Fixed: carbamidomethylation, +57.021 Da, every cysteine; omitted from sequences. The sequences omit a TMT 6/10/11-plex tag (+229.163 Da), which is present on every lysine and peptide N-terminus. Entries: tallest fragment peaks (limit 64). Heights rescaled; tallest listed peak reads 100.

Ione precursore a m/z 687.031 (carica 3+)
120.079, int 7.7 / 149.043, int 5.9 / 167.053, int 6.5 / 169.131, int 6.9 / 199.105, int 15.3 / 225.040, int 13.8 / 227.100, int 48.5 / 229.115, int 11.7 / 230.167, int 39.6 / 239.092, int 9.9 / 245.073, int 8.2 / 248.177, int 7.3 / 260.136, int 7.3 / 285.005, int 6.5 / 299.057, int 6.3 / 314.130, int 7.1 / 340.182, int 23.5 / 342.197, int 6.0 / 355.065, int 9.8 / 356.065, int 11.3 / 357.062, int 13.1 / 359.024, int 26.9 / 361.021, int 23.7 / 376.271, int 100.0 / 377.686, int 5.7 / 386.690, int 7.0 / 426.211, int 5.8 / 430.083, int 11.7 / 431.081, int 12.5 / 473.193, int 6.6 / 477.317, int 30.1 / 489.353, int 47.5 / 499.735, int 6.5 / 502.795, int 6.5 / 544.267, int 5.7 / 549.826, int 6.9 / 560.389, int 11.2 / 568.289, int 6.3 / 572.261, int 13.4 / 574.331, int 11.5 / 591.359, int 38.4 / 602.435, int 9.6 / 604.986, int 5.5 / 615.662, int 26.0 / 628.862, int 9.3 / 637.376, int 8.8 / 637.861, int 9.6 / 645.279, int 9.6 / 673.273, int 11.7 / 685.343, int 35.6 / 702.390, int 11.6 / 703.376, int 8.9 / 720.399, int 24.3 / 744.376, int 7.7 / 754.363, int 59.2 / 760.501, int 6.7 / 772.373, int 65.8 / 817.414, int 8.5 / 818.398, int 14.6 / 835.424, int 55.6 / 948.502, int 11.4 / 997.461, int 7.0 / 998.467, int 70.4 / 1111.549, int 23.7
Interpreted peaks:
376.271: y1
477.317: y2
591.359: y3
720.399: y4
835.424: y5
948.502: y6
473.193: b1
572.261: b2
685.343: b3
772.373: b4
998.467: b6
1111.549: b7
574.331: y3-NH3
702.390: y4-H2O
703.376: y4-NH3
817.414: y5-H2O
818.398: y5-NH3
754.363: b4-H2O
544.267: a2
744.376: a4
199.105: internal PE-CO
227.100: internal PE
229.115: internal LD
245.073: internal DE
314.130: internal SPE
340.182: internal PEL
342.197: internal LLD
568.289: internal PELLD
230.167: tag ion
Assignment: Y(+79.97)VISPELLDENTK [near certain]
Chemical formula: C84[13C]8H150N17[15N]2O31P | Matched intensity: 66% | Cleavages seen: 11 of 12 | Organism: Clostridium acetobutylicum | Observed mass: 2058.071 Da

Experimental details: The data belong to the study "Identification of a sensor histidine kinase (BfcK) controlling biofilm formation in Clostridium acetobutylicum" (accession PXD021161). Species sampled: Clostridium acetobutylicum. Cells ground in liquid nitrogen, lysed in urea, trypsin digested, TMT labelled, high-pH reverse-phase fractionation, IMAC phosphopeptide enrichment, LC-MS/MS on Q Exactive. The sample: medium: P2 fermentation medium. Cleavage enzyme: trypsin. Data were collected with HCD fragmentation on Q Exactive.